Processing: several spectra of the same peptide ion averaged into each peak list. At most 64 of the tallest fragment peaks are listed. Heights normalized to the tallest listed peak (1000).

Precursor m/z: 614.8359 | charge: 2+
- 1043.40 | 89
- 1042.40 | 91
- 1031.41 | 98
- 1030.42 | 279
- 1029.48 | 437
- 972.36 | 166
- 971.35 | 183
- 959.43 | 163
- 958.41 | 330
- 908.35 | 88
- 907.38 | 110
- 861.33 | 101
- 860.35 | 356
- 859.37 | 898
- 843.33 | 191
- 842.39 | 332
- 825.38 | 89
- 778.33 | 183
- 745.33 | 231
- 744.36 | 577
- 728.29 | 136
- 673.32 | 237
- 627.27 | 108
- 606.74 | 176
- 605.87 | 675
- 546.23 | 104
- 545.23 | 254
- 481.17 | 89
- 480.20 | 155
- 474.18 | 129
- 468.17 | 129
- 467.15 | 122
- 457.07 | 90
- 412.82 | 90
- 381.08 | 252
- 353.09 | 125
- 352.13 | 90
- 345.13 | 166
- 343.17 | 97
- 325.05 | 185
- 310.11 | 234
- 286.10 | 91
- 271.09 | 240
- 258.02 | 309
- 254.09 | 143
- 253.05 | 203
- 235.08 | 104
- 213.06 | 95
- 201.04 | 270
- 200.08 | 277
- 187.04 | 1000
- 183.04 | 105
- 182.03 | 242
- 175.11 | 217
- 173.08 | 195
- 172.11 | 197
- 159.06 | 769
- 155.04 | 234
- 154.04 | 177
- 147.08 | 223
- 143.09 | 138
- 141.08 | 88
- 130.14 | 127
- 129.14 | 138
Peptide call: KAAVDAQAEAVR
Chance of being right: 99%
Modifications: none
Formula: C51H89N17O18
Calculated mass: 1227.6571 Da
Share of listed intensity explained: 51%
Fragment matches: 172.11 a2 | 175.11 y1 | 182.03 b2-H2O | 200.08 b2 | 253.05 b3-H2O | 271.09 b3 | 345.13 y3 | 352.13 b4-H2O | 353.09 b4-NH3 | 467.15 b5-H2O | 468.17 b5-NH3 | 474.18 y4 | 545.23 y5 | 546.23 y5 13C | 605.87 precursor-H2O²⁺ | 673.32 y6 | 744.36 y7 | 745.33 y7 13C | 842.39 y8-NH3 | 843.33 y8-NH3 13C | 859.37 y8 | 860.35 y8 13C | 958.41 y9 | 959.43 y9 13C | 1029.48 y10 | 1030.42 y10 13C

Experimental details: The sample derives from Zea mays. Fragmentation = HCD. Fragment m/z values are accurate only to about 0.5.